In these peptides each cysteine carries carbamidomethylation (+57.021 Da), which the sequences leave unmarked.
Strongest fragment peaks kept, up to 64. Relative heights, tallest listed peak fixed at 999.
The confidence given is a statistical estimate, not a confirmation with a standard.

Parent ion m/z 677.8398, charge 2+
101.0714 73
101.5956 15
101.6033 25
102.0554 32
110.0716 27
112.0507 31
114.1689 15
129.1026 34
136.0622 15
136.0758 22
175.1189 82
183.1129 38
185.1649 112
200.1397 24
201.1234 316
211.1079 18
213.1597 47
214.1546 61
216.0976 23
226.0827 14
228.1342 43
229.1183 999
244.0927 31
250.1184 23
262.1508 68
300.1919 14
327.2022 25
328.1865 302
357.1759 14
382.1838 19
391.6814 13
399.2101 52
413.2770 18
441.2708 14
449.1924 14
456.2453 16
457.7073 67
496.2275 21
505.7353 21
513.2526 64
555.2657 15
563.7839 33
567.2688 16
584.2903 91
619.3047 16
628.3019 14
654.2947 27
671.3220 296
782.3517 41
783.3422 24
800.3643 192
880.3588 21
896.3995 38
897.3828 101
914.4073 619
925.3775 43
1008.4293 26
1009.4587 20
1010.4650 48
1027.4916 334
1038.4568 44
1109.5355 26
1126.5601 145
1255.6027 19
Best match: VEVINESANHSR
Reliability: 99%
Mods: none | Molecular formula: C55H91N19O21 | Error: +1.0 ppm | Share of listed intensity explained: 90% | Bond coverage: 11 of 11 | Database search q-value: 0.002 | Stretches of unproven order: none
Interpreted peaks:
  102.0554 E immonium
  110.0716 H immonium
  175.1189 y1
  185.1649 int VI-CO
  200.1397 int IN-CO
  201.1234 a2
  211.1079 b2-H2O
  213.1597 int VI
  216.0976 int NE-CO
  226.0827 int NE-H2O
  228.1342 int IN
  229.1183 b2
  244.0927 int NE
  262.1508 y2
  300.1919 a3
  327.2022 int VIN
  328.1865 b3
  357.1759 int INE
  382.1838 y3-NH3
  391.6814 y7-H2O^2
  399.2101 y3
  413.2770 a4
  441.2708 b4
  449.1924 y8-NH3^2
  456.2453 int EVIN
  457.7073 y8^2
  496.2275 y4-NH3
  505.7353 y9-NH3^2
  513.2526 y4
  555.2657 y10-NH3^2
  563.7839 y10^2
  567.2688 y5-NH3
  584.2903 y5
  619.3047 y11-H2O^2
  628.3019 y11^2
  654.2947 y6-NH3
  671.3220 y6
  782.3517 y7-H2O
  783.3422 y7-NH3
  800.3643 y7
  896.3995 y8-H2O
  897.3828 y8-NH3
  914.4073 y8
  1010.4650 y9-NH3
  1027.4916 y9
  1109.5355 y10-NH3
  1126.5601 y10
  1255.6027 y11

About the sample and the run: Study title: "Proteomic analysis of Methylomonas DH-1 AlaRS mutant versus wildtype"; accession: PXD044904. Source organism: Methylomonas sp. Conditions of this sample: strain: DH-1; material: cells; medium: nitrate mineral salts medium with 20% methane. For digestion, trypsin was used. MS instrument: Q Exactive Plus | fragmentation: HCD.